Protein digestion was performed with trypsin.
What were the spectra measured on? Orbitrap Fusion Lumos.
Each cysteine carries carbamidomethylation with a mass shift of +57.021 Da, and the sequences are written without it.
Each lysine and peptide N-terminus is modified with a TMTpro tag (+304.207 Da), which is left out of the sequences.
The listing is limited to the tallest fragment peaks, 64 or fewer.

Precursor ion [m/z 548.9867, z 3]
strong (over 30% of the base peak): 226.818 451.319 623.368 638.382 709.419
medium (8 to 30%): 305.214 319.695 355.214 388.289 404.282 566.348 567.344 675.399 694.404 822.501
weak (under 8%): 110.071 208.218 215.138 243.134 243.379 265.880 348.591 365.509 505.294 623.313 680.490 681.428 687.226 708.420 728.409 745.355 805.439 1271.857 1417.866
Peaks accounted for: 451.32: y1 +K | 566.35: y2 +D | 623.37: y3 +G | 694.40: y4 +A | 404.28: b1 +V | 567.34: b2 +Y | 638.38: b3 +A | 709.42: b4 +A | 822.50: b5 +I | 805.44: y5-H2O | 681.43: a4 | 215.14: int. IE-CO | 243.13: int. IE | 305.21: cleaved tag
ID: VYAAIEAGDK 99%
Precursor error: +0.2 ppm
Bonds covered: 9 of 9
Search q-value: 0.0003
Stretches of unproven order: none